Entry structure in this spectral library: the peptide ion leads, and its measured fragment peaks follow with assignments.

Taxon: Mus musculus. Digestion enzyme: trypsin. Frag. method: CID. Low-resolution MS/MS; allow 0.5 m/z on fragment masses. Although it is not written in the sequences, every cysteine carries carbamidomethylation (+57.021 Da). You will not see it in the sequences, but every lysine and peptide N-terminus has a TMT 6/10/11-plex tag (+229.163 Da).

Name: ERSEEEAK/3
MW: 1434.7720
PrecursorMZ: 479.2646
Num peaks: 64
175.20 3
230.23 3
301.83 3
304.21 17
305.24 6
352.03 3
353.44 3
366.12 6
376.33 9 y1
386.60 4
388.11 4
402.16 3
413.23 3
414.32 6
415.24 22
416.79 4
421.26 3
425.80 3
426.91 10
429.13 10
430.26 37
431.00 17 b5²⁺
432.36 2
435.02 3
436.24 5
437.46 2
439.85 5
440.95 4
444.44 100
445.20 3
447.27 46 y2
448.63 3
449.53 8
451.10 3
453.08 18
457.93 13
458.99 19
461.06 19 y6²⁺
462.19 6
464.11 5
467.64 5
468.48 4
469.10 4
470.06 15
470.80 19
473.03 23
474.78 5
495.38 8 b6²⁺
508.18 3
539.50 8 y7²⁺
566.03 45
576.33 8 y3
584.95 3
591.28 3
603.85 3
631.37 4
639.79 35
640.80 11
641.50 16
655.10 9
705.54 6
714.25 4
783.27 2
843.21 3
How sure: 0.99

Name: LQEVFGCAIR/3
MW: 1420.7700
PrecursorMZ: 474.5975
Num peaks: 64
175.07 8 y1
230.23 5
231.25 2
260.23 4 y4²⁺
288.54 25 y5²⁺
300.60 8 b3²⁺
316.22 2
318.18 1
319.03 2
327.17 4
336.22 28
336.89 5
341.24 3
343.08 1
344.11 2
349.54 3
350.25 100 b4²⁺
351.34 2
359.20 8 y3
360.17 1 y3+i
362.25 84 y6²⁺
363.26 1
376.19 3
377.21 5
400.84 11
409.76 4
411.82 8 y7²⁺
414.92 5
423.82 80 b5²⁺
433.06 1
443.99 2
452.30 35 b6²⁺
456.26 5
457.10 2
457.76 2
460.38 5
461.14 2
464.75 2
465.82 10
468.49 3
486.65 2
519.07 17 y4
520.05 4 y4+i
522.35 12
532.23 7 b7²⁺
567.89 18 b8²⁺
576.08 71 y5
577.13 17 y5+i
599.59 4
600.23 51 b3
601.22 11 b3+i
624.34 31 b9²⁺
625.26 1
681.11 2
698.27 2
699.19 58 b4
700.15 17 b4+i
723.17 94 y6
724.27 30 y6+i
800.23 9
801.20 5
846.21 5 b5
847.18 4
903.43 2 b6
How sure: 0.99

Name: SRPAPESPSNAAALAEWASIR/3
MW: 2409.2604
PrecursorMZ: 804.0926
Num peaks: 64
375.20 4
376.22 4
420.37 4
434.47 13
446.23 4 y4
477.67 6
569.96 7
590.27 4
613.30 4
618.34 4
626.98 22 b10²⁺
627.81 13
632.25 16 y5
633.24 9
648.81 6
654.30 4
662.71 52 b11²⁺
684.64 3
689.45 5
697.85 42 b12²⁺
698.64 31
729.11 5
733.88 100 b13²⁺
761.19 14 y6
762.26 12
763.21 5
769.70 8
783.57 6
790.30 55 b14²⁺
792.99 6
794.41 5
795.86 4
798.75 41
825.08 5
825.89 20 b15²⁺
827.09 4
832.18 25 y7
833.28 24
834.36 6
844.21 4
850.30 3 b6-NH3
867.20 4 b6
890.52 41
945.30 16 y8
946.35 19
947.33 4
954.24 6 b7
955.31 6
983.34 9 b17²⁺
1016.26 11 y9
1017.26 16
1018.11 6
1019.13 19
1053.24 3
1053.95 4
1062.29 4
1062.93 7
1087.37 10 y10
1088.42 11
1089.35 7
1110.26 6
1127.72 7
1128.61 7
1129.32 3
How sure: 0.99

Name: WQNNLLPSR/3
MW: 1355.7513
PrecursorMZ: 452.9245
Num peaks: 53
180.09 2 y3²⁺
236.63 5 y4²⁺
293.27 1
322.12 1
329.72 3
340.09 1
350.27 2
359.15 63 y3
360.14 7 y3+i
364.29 1
372.61 2
378.12 3
386.74 30 b4²⁺
406.02 1
415.47 3
420.73 4
426.46 1
429.30 16
431.32 1
434.80 7
435.96 2
437.08 2
438.89 3
441.49 10
442.32 3
443.27 100 b5²⁺
446.99 23 parent-H2O³⁺
448.55 3
465.40 1
472.16 50 y4
473.15 10 y4+i
476.20 1
477.26 10
480.09 1
485.85 2
490.21 1
491.24 26 b6-NH3²⁺ or b6-H2O²⁺
499.77 84 b6²⁺
520.47 2
543.99 1
552.42 1
553.22 1
581.45 4
585.13 12 y5
586.19 3 y5+i
622.65 2
678.77 1
699.17 1
772.10 5 b4
773.22 2 b4+i
868.16 1
885.20 6 b5
886.23 2 b5+i
How sure: 0.99